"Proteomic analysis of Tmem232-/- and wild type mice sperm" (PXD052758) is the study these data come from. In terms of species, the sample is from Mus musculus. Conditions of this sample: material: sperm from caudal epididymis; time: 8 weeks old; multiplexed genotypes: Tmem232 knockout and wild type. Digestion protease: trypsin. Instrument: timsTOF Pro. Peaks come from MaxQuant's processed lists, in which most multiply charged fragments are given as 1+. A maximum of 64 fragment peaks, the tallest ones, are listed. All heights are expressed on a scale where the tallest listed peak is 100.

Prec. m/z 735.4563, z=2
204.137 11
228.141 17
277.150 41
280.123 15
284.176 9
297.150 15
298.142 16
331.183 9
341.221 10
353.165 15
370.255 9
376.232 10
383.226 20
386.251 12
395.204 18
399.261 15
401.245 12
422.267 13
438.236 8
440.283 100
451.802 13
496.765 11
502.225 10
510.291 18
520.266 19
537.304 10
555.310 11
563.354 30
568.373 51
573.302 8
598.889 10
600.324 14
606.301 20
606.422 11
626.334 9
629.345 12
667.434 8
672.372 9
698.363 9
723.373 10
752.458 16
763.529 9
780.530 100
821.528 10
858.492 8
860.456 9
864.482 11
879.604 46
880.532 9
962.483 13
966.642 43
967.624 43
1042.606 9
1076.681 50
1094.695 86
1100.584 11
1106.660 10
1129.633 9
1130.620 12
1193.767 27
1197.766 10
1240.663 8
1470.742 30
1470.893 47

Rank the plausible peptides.
YLVQSVLVKPPVK
Confidence: confident, 99%
Competing matches: n/a

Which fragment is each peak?
y4+ 440.283 | y7+ 780.530 | y10+ 1094.695 | y5+ 568.373 | y10-H2O+ 1076.681 | y8+ 879.604 | y9+ 966.642 | b2+ 277.150 | y11+ 1193.767 | internal SVLV 399.261 | b6-H2O+ 672.372 | b5-H2O+ 573.302

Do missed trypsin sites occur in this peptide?
No missed sites.

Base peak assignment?
What appears at m/z 440.283 is y4+, namely the last 4 residues (PPVK), charge 1+.

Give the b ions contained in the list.
b2.